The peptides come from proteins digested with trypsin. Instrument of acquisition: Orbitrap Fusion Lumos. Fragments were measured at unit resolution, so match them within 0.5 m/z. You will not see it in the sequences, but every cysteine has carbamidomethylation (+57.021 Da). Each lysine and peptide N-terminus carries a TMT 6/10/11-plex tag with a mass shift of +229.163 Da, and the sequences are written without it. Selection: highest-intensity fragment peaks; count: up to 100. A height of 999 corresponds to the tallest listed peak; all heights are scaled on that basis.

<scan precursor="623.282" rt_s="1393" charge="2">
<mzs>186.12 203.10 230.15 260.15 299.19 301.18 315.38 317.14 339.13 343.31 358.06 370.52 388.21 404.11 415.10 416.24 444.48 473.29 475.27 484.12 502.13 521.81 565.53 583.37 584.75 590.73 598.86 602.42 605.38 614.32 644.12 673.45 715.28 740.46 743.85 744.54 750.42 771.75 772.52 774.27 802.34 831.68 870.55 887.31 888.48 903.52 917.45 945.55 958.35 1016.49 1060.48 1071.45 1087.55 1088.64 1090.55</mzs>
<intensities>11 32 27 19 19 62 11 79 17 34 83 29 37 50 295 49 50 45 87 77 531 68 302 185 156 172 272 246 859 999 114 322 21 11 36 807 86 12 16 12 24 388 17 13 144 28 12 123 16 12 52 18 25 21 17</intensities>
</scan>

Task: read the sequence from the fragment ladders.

Precursor m/z = 623.282, charge = 2+, neutral mass = 1244.549 Da.

The y-ion series, read from the C-terminus, with a start of 19.018 (water plus a proton):
y ion 301.18: +282.16 = residues not identified by this step
y ion 358.06: +56.88 = G
y ion 415.10: +57.04 = G
y ion 502.13: +87.03 = S
y ion 644.12: +141.99 = a gap consistent with A + A
y ion 715.28: +71.16 = A
y ion 802.34: +87.06 = S
How far from the last y ion to MH+? 443.22 = possibly D + V, or L/I + T, after taking off the terminal +229.16 (order not shown)

b ions read from the N-terminal end; the starting point is a proton (1.007):
b1 343.31: +342.30 = L/I with the terminal +229.16
b2 444.48: +101.17 = T
b4 602.42: +157.94 = possibly A + S, or G + T (order not shown)
b5 673.45: +71.03 = A
b6 744.54: +71.09 = A
b7 831.68: +87.14 = S
b8 888.48: +56.80 = G
b9 945.55: +57.07 = G
b10 1060.48: +114.93 = D
Remainder from the last b ion to MH+ minus water: 167.07 = residues not identified by this step

The steps fix LTSAAASGGD[167.07], where a mass stands for residues that they leave open. L stands for leucine or isoleucine, which have the same mass.

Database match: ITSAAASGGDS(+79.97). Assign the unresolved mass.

S(+79.97) accounts for the 167.07 gap (calc. 166.998).
Peptide mass: 1244.549 Da (calculated).

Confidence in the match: almost certain
Annotated peaks:
203.10 y2-H3PO4
260.15 y3-H3PO4
301.18 y2
317.14 y4-H3PO4
343.31 b1
358.06 y3
404.11 y5-H3PO4
415.10 y4
444.48 b2
475.27 y6-H3PO4
484.12 y5-H2O
502.13 y5
602.42 b4
614.32 precursor-H2O^2
644.12 y7
673.45 b5
715.28 y8
744.54 b6
802.34 y9
831.68 b7
870.55 b8-H2O
888.48 b8
945.55 b9
1060.48 b10